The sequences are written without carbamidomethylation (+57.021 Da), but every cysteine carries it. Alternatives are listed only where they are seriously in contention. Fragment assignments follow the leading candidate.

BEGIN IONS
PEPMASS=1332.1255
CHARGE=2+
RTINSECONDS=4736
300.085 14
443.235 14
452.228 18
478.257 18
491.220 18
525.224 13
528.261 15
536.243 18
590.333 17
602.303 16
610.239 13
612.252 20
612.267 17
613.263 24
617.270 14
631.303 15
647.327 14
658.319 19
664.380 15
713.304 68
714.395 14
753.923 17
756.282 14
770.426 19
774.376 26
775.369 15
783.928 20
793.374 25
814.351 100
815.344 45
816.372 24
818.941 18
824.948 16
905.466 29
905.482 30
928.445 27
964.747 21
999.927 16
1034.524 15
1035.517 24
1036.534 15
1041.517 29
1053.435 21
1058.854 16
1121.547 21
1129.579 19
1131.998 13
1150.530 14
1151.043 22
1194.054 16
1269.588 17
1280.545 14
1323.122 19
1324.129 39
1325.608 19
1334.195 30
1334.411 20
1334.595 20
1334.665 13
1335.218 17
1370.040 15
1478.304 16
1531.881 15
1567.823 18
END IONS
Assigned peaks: 452.228 is y4, 612.252 is y5, 713.304 is y6, 814.351 is y7, 905.466 is b9, 1034.524 is b10, 1121.547 is b11, 774.376 is b8-H2O, 775.369 is b8-NH3, 1323.122 is parent-H2O++
Ranking:
1) GQVSTATFLESCGVADLITTCYGGR - 90%
PTMs: only the fixed ones
Elemental formula: C112H179N31O40S2
Error: -0.1 ppm
Intensity explained: 24%
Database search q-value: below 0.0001
Taxon: Homo sapiens
Residues whose order the peaks leave open: G1-L9, C12-I18, Y22-R25

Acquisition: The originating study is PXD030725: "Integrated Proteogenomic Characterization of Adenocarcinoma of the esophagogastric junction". Species: Homo sapiens. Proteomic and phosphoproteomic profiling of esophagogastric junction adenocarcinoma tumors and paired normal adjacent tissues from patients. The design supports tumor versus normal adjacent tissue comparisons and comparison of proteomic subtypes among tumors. The sample: material: esophagogastric junction tissue. The digestion used trypsin. Recorded on autoflex.